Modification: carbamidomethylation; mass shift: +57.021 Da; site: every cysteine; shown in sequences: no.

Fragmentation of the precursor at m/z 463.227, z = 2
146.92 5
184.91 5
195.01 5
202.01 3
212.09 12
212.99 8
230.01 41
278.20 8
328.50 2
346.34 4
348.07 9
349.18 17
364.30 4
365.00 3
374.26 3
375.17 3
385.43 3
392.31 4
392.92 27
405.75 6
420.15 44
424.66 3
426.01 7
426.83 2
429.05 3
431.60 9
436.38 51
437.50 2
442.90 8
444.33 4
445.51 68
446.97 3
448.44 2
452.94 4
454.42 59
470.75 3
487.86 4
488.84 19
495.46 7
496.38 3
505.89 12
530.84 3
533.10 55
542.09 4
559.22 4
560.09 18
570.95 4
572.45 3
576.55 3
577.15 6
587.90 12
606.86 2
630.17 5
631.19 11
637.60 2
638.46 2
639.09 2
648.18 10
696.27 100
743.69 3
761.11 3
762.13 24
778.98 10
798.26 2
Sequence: DNYLAAMK
Conf.: 99%
Alternatives: none in contention
Modified residues: none | Molecular formula: C40H64N10O13S | Monoisotopic mass: 924.4375 Da | Explained intensity: 60% | Bond coverage: 6 of 7 | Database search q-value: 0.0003 | From protein: Chaperone protein ClpB (clpB, B2UQD4) | Protein's organism: Akkermansia muciniphila | Residues whose order the peaks leave open: D1-N2
Peak assignments:
146.92 5 y(1)+
184.91 5 ?
195.01 5 ?
202.01 3 a(2)+
212.09 12 b(2)-H2O+
212.99 8 ?
230.01 41 b(2)+
278.20 8 y(2)+
328.50 2 ?
346.34 4 ?
348.07 9 ?
349.18 17 y(3)+
364.30 4 ?
365.00 3 a(3)+
374.26 3 ?
375.17 3 b(3)-H2O+
385.43 3 ?
392.31 4 ?
392.92 27 b(3)+
405.75 6 ?
420.15 44 y(4)+
424.66 3 ?
426.01 7 ?
426.83 2 ?
429.05 3 ?
431.60 9 ?
436.38 51 ?
437.50 2 ?
442.90 8 ?
444.33 4 ?
445.51 68 ?
446.97 3 ?
448.44 2 ?
452.94 4 ?
454.42 59 p-H2O++
470.75 3 ?
487.86 4 ?
488.84 19 ?
495.46 7 ?
496.38 3 ?
505.89 12 b(4)+
530.84 3 ?
533.10 55 y(5)+
542.09 4 ?
559.22 4 b(5)-H2O+
560.09 18 b(5)-NH3+
570.95 4 ?
572.45 3 ?
576.55 3 ?
577.15 6 b(5)+
587.90 12 ?
606.86 2 ?
630.17 5 b(6)-H2O+
631.19 11 b(6)-NH3+
637.60 2 ?
638.46 2 ?
639.09 2 ?
648.18 10 b(6)+
696.27 100 y(6)+
743.69 3 ?
761.11 3 ?
762.13 24 b(7)-NH3+
778.98 10 ?
798.26 2 ?

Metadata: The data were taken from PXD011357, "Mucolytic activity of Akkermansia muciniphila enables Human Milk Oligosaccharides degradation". In terms of species, the sample is from Akkermansia muciniphila ATCC BAA-835. Sample conditions: strain: Muc T (ATCC BAA-835); material: cells; genotype: wild type; medium: basal medium with 0.5% purified mucin; time: 15 h. Cleavage enzyme: trypsin. Instrument and fragmentation method: LTQ Orbitrap, CID. Fragment tolerance: 0.5 m/z.